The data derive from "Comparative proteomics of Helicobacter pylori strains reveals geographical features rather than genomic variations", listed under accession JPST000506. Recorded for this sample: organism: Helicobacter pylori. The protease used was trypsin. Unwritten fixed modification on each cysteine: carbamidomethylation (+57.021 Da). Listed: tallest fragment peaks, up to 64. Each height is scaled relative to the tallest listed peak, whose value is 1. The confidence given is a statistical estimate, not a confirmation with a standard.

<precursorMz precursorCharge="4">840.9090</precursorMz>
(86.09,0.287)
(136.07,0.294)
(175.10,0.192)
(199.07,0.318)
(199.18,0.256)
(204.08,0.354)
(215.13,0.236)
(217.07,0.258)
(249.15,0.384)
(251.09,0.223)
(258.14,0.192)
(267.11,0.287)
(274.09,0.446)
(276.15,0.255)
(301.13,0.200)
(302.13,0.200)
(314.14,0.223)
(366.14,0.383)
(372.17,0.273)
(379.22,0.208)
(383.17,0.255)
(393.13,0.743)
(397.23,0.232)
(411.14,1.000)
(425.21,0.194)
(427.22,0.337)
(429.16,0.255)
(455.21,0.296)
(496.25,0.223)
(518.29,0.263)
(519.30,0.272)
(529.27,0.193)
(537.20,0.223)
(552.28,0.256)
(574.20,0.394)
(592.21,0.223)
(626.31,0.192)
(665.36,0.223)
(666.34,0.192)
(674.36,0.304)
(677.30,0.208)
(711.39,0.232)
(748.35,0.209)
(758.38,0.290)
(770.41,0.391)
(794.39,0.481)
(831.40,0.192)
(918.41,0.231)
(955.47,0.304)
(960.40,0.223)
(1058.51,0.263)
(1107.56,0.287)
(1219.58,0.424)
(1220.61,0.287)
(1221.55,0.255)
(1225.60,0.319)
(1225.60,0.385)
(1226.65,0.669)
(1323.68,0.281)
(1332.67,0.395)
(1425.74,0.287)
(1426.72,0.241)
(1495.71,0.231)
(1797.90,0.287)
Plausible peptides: no peptide assigned
Neutral mass: 3359.607 Da